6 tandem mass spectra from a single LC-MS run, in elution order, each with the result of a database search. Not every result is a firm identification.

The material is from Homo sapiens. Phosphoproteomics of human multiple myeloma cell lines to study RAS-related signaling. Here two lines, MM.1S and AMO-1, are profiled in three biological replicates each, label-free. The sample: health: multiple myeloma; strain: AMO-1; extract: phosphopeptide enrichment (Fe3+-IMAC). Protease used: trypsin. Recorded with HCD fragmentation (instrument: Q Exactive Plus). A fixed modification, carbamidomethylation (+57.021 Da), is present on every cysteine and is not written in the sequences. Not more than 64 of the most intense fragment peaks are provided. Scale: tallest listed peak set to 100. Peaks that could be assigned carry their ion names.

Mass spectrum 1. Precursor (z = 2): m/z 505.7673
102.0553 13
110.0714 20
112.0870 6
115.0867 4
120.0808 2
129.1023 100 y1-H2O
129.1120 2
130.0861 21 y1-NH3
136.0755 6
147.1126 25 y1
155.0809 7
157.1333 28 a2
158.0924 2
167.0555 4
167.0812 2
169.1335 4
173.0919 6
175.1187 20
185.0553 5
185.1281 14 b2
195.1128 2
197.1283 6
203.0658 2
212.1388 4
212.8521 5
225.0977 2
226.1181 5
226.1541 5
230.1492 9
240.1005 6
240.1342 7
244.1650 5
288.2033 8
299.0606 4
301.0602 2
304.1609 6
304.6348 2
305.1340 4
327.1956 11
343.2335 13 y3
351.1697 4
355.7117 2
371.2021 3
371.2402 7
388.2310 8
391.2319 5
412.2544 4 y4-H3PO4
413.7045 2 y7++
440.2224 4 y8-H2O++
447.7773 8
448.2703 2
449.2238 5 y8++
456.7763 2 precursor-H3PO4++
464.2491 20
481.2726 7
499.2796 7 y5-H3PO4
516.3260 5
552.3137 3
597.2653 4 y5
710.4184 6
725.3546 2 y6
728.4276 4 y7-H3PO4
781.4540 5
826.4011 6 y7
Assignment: LATKSS(ph)PVK (0.95)
Mods: phosphorylation on S6
Chemical formula: C41H76N11O16P
Precursor error: -0.9 ppm
Protein: DNA ligase 3 (LIG3, P49916)
Measured neutral mass: 1009.520 Da

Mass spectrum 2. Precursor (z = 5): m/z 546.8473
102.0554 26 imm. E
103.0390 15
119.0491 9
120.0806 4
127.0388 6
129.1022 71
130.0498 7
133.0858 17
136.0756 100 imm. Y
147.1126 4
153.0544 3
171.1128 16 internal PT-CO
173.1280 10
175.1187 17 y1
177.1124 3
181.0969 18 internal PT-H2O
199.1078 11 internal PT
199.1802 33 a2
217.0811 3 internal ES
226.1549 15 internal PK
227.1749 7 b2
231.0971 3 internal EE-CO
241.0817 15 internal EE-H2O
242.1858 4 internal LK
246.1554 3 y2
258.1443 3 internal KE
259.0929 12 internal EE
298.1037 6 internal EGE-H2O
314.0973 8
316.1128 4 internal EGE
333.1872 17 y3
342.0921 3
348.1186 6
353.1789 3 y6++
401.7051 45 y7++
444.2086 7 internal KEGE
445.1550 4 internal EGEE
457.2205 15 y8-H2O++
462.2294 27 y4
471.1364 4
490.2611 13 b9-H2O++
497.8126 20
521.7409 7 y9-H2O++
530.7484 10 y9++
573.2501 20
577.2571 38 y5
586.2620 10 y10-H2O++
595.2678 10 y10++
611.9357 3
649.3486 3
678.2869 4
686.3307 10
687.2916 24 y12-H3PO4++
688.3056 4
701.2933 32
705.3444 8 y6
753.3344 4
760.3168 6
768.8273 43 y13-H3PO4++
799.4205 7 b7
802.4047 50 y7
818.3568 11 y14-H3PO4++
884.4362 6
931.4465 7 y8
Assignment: LLKEGEEPTVYS(ph)DEEEPKDESAR (0.99)
Mods: phosphorylation on S12
Chemical formula: C112H177N28O49P
Precursor error: +1.6 ppm
Protein: Membrane-associated progesterone receptor component 1 (PGRMC1, O00264)
Measured neutral mass: 2729.200 Da

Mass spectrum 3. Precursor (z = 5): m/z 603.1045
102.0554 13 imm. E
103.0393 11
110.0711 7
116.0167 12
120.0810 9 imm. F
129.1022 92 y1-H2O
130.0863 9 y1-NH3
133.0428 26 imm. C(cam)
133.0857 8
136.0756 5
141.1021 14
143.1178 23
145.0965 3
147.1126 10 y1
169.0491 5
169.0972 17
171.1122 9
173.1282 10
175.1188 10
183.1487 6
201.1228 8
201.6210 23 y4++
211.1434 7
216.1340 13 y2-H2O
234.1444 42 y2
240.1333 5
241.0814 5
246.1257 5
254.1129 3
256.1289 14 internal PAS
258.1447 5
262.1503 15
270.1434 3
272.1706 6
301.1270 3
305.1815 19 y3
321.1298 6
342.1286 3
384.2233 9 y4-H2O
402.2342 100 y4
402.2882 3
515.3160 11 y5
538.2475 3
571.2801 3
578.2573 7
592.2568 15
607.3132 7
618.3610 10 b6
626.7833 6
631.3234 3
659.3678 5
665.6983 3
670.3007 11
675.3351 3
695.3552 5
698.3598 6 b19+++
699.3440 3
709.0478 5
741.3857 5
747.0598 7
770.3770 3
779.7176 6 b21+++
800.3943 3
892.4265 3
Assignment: KTAFGIISTVKKPRPS(ph)EGDEDCLPASK (0.40) or KTAFGIIS(ph)TVKKPRPSEGDEDCLPASK (0.35) or KTAFGIIST(ph)VKKPRPSEGDEDCLPASK (0.10)
The peaks do not settle the modification site.
Protein: Ribonuclease P protein subunit p30 (RPP30, P78346)
Measured neutral mass: 3010.486 Da

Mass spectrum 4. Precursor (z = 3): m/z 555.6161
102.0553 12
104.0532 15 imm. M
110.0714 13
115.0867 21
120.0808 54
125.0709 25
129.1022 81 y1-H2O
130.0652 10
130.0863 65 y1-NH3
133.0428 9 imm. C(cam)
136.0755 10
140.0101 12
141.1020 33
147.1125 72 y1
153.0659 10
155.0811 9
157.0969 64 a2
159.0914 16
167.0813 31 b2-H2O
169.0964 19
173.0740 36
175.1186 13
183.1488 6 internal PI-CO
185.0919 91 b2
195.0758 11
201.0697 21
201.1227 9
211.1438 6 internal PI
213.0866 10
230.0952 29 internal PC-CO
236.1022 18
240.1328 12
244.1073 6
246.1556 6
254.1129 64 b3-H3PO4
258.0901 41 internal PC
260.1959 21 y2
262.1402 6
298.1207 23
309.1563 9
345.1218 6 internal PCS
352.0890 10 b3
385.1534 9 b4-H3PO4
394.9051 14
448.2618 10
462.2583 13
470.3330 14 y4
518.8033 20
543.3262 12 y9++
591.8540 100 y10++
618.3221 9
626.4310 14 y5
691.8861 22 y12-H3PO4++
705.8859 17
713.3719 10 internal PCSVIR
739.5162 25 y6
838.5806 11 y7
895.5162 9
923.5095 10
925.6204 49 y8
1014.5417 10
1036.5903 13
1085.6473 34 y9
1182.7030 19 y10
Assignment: SPS(ph)MPCSVIRPILK (0.75) or S(ph)PSMPCSVIRPILK (0.20)
The peaks do not settle the modification site.
Protein: M-phase inducer phosphatase 2 (CDC25B, P30305)
Measured neutral mass: 1663.826 Da

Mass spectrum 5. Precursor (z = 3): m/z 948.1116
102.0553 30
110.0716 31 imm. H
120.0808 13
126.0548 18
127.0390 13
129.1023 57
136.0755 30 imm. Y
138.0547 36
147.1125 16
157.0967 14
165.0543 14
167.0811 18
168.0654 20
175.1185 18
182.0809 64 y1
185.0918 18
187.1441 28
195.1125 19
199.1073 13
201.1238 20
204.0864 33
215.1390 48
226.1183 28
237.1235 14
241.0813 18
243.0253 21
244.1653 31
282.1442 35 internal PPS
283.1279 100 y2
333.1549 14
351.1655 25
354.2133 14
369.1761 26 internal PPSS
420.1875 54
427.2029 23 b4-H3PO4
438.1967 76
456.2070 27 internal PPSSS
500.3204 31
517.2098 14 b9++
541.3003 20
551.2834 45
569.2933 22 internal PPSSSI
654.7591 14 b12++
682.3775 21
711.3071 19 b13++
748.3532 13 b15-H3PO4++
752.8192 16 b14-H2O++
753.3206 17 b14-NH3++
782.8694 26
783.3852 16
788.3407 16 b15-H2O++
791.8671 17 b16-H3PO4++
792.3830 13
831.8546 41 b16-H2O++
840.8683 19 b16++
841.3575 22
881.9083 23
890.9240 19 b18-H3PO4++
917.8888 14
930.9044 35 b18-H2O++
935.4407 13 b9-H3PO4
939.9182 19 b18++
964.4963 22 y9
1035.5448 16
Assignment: RSNS(ph)SGNLHM(ox)AGLTASPTPPSSSIITY (0.35) or RS(ph)NSSGNLHM(ox)AGLTASPTPPSSSIITY (0.35) or RSNSS(ph)GNLHM(ox)AGLTASPTPPSSSIITY (0.20)
The peaks do not settle the modification site.
Protein: Serine/threonine-protein kinase tousled-like 1 (TLK1, Q9UKI8)
Measured neutral mass: 2841.313 Da

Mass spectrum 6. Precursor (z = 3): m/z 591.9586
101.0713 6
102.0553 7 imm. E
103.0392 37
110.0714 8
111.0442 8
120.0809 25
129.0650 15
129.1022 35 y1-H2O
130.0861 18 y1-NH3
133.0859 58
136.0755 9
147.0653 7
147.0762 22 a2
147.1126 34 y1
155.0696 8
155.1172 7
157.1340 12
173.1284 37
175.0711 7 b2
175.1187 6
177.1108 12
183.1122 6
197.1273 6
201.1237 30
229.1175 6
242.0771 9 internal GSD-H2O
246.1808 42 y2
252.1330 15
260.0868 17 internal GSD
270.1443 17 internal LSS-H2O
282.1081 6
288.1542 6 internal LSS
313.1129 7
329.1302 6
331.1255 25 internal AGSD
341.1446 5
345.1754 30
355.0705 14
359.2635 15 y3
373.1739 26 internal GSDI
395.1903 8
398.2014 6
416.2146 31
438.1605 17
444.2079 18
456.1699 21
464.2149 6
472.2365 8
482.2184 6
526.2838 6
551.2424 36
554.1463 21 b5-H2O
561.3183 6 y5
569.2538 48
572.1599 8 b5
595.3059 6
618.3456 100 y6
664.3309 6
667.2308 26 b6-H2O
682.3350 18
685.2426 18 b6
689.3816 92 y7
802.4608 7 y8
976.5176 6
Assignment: SSS(ph)ETILSSLAGSDIVK (0.80) or SS(ph)SETILSSLAGSDIVK (0.10) or S(ph)SSETILSSLAGSDIVK (0.05)
The peaks do not settle the modification site.
Protein: Cerebellar degeneration-related protein 2 (CDR2, Q01850)
Measured neutral mass: 1772.854 Da